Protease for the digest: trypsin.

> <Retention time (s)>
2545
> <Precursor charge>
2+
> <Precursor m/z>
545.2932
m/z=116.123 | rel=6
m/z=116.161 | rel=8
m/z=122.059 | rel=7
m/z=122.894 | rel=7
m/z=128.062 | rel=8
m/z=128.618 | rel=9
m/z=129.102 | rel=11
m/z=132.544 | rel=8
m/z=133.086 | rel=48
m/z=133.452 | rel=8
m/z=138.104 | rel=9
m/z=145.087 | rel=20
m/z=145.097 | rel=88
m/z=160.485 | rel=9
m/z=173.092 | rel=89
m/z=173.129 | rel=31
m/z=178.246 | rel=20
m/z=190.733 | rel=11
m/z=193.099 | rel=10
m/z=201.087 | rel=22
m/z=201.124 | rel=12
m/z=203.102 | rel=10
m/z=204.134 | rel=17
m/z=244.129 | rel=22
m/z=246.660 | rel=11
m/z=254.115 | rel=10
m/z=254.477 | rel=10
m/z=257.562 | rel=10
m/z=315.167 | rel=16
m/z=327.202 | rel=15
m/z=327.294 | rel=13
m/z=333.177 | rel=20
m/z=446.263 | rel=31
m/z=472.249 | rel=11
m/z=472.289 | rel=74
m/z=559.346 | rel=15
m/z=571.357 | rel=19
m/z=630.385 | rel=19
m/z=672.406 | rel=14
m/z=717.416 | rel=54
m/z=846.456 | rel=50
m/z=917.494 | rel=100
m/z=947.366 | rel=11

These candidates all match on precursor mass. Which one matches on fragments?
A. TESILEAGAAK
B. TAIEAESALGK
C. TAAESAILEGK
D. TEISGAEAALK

Pick C, TAAESAILEGK. b and y ion matches: 0 for A, 3 for B, 10 for C and 0 for D.

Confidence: confident
Marked peaks:
* 129.10 = y1-H2O
* 145.10 = a2
* 173.09 = b2
* 201.09 = internal-AE
* 204.13 = y2
* 244.13 = b3
* 315.17 = y3-H2O
* 333.18 = y3
* 446.26 = y4
* 559.35 = y5
* 630.39 = y6
* 717.42 = y7
* 846.46 = y8
* 917.49 = y9